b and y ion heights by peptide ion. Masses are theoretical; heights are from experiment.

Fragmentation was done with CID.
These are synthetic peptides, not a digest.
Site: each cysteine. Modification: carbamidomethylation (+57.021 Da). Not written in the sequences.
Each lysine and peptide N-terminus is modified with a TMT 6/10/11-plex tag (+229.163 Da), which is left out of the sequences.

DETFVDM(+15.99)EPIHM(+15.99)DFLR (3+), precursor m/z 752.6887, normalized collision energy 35
417.7000 25 y6(2+)
435.2714 42 y3
474.2397 8 b2
522.7684 42 y8(2+)
550.2984 17 y4
575.2874 17 b3
660.8074 58 y10(2+)
697.3338 25 y5
718.3209 17 y11(2+)
722.3558 50 b4
780.3661 25 b11(2+)
821.4243 50 b5
834.3927 33 y6
911.3973 50 b13(2+)
936.4512 100 b6
947.4767 8 y7
984.9315 17 b14(2+)
1041.4735 25 b15(2+)
1044.5295 50 y8
1212.5292 33 b8

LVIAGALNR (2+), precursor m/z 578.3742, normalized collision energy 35
175.1190 8 y1
289.1619 2 y2
343.2543 71 b1
402.2459 3 y3
442.3227 64 b2
473.2831 3 y4
530.3045 25 y5
555.4067 43 b3
601.3416 43 y6
626.4438 31 b4
683.4653 31 b5
714.4257 76 y7
754.5024 62 b6
813.4941 100 y8
867.5865 28 b7
981.6295 25 b8

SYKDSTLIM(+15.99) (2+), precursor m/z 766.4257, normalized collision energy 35
476.7788 32 b4(2+)
520.2949 2 b5(2+)
570.8187 12 b6(2+)
580.3011 1 y5
627.3607 55 b7(2+)
683.9028 100 b8(2+)
695.3280 2 y6
952.5504 6 b4
1140.6301 2 b6
1253.7142 3 b7
1366.7982 2 b8